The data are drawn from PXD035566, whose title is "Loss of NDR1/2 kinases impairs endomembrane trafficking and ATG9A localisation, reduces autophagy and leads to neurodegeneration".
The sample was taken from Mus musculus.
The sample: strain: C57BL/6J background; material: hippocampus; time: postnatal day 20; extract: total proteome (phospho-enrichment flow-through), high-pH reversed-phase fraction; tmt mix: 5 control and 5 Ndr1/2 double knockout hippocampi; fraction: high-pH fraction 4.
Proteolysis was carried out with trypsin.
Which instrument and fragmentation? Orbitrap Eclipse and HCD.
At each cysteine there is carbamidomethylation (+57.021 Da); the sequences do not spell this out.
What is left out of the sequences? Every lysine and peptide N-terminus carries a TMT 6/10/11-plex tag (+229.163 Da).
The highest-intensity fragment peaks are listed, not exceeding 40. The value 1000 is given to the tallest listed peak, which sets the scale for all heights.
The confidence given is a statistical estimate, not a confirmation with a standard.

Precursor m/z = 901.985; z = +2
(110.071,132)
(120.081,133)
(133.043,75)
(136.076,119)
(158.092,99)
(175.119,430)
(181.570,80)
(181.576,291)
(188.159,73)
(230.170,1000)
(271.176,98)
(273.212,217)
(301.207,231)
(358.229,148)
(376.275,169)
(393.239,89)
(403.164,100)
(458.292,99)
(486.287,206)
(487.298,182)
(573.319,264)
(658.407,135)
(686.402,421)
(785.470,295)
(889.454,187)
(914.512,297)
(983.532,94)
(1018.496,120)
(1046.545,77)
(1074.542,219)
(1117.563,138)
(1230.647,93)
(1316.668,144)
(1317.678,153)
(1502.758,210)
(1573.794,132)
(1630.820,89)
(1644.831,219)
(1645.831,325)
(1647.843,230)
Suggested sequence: AGQSLVECLEQALR
Estimated confidence: 99%
Modified residues: only the fixed ones
Calculated mass: 1801.9559 Da
Explained intensity: 72%
Cleavages seen: 10 of 13
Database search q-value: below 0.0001
Neutral mass: 1801.955 Da
Fragment annotation:
m/z 175.119: y1
m/z 487.298: y4
m/z 889.454: y7
m/z 1018.496: y8
m/z 1117.563: y9
m/z 1230.647: y10
m/z 1317.678: y11
m/z 1502.758: y13
m/z 301.207: b1
m/z 358.229: b2
m/z 486.287: b3
m/z 573.319: b4
m/z 686.402: b5
m/z 785.470: b6
m/z 914.512: b7
m/z 1074.542: b8
m/z 1316.668: b10
m/z 158.092: y1-NH3
m/z 271.176: y2-NH3
m/z 273.212: a1
m/z 458.292: a3
m/z 658.407: a5
m/z 1046.545: a8
m/z 403.164: internal-ECL
m/z 133.043: imm. C(cam)
m/z 230.170: whole tag